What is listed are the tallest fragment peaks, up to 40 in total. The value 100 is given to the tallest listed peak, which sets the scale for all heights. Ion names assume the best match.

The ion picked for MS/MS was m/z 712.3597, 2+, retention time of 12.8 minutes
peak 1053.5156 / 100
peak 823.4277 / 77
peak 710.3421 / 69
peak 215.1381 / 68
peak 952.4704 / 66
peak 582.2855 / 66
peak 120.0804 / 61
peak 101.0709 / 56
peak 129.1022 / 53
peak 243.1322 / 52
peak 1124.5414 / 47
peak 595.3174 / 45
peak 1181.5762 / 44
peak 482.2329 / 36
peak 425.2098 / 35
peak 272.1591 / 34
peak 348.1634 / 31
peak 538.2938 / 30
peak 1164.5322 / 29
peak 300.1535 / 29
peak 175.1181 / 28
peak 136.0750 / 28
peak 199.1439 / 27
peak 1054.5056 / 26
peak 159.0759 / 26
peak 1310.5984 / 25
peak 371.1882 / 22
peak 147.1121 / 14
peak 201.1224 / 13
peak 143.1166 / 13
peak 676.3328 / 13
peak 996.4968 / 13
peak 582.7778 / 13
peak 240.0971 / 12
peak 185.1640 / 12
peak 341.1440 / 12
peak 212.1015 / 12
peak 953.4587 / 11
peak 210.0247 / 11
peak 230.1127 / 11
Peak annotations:
101.0709 immonium Q
136.0750 immonium Y
175.1181 y1
201.1224 internal-LS
212.1015 internal-QT-H2O
215.1381 a2
230.1127 internal-QT
243.1322 b2
371.1882 b3
425.2098 y3
538.2938 y4
582.2855 y9-H2O^2
582.7778 y9-NH3^2
710.3421 y5
823.4277 y6
952.4704 y7
1053.5156 y8
1164.5322 y9-NH3
1181.5762 y9
1310.5984 y10
Assignment: IEQTELD(cam)LSYR
Assignment confidence: 65%
Alternatives: none
Measured neutral mass: 1422.705 Da

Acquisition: The study covers Dictyostelium discoideum and Salmonella enterica subsp. enterica serovar Typhimurium str. 14028S. Vacuole-enriched fractions run on NuPAGE 4-12% gel, each lane cut into 10 slices, reduced, alkylated, in-gel trypsin digestion, C18 desalting; nano-LC (EASY-nLC 1000, 15 cm C18, 30 min gradient) on Q Exactive Plus, DDA top-10 HCD. Conditions of this sample: fraction: gel slice 5. Protein digestion was performed with trypsin. Peptides were fragmented with HCD.